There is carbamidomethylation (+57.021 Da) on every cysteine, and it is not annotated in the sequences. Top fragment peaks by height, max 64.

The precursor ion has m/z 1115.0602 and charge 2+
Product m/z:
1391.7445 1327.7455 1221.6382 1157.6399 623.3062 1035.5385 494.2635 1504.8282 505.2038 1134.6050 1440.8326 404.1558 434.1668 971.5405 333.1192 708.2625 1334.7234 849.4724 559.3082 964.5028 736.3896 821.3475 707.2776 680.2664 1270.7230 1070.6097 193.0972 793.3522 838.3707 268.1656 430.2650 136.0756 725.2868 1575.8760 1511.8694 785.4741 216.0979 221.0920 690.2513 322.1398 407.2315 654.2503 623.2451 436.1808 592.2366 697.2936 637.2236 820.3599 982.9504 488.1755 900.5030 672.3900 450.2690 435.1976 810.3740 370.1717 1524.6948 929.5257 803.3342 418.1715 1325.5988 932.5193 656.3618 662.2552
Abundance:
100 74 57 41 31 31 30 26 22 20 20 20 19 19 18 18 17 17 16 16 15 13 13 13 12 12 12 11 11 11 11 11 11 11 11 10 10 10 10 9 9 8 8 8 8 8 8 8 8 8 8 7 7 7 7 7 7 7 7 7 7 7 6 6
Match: GYTNW[Dioxidation]AIGLSVADLIESM[Oxidation]LK
Probability correct: 90%
Other possibilities: none found
Mods: dioxidation on W5 and oxidation on M18
Calculated monoisotopic mass: 2228.1035 Da
Source protein: L-lactate dehydrogenase B chain (LDHB, P07195)
Location: 247-266
Protein's organism: Homo sapiens
Fragment assignments:
* 136.08 = imm(Y)
* 193.10 = a2
* 216.10 = int(TN)
* 221.09 = b2
* 322.14 = b3
* 333.12 = int(NW[Dioxidation])
* 404.16 = int(NW[Dioxidation]A)
* 407.23 = y3
* 418.17 = b4-H2O
* 430.27 = y4-CH4SO
* 434.17 = int(TNW[Dioxidation])
* 436.18 = b4
* 494.26 = y4
* 505.20 = int(TNW[Dioxidation]A)
* 559.31 = y5-CH4SO
* 623.31 = y5
* 637.22 = b5-NH3
* 654.25 = b5
* 672.39 = y6-CH4SO
* 697.29 = a6
* 707.28 = b6-H2O
* 708.26 = b6-NH3
* 725.29 = b6
* 736.39 = y6
* 785.47 = y7-CH4SO
* 810.37 = a7
* 820.36 = b7-H2O
* 821.35 = b7-NH3
* 838.37 = b7
* 849.47 = y7
* 900.50 = y8-CH4SO
* 964.50 = y8
* 971.54 = y9-CH4SO
* 1035.54 = y9
* 1070.61 = y10-CH4SO
* 1134.61 = y10
* 1157.64 = y11-CH4SO
* 1221.64 = y11
* 1270.72 = y12-CH4SO
* 1327.75 = y13-CH4SO
* 1334.72 = y12
* 1391.74 = y13
* 1440.83 = y14-CH4SO
* 1504.83 = y14
* 1511.87 = y15-CH4SO
* 1575.88 = y15

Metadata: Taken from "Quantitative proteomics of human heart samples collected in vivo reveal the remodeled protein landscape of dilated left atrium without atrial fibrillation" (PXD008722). Biological source: Homo sapiens. The sample: material: right atrium biopsy; clinical group: mitral valve regurgitation; fraction: 6. The digesting enzyme was trypsin. Recorded with HCD fragmentation (instrument: Q Exactive).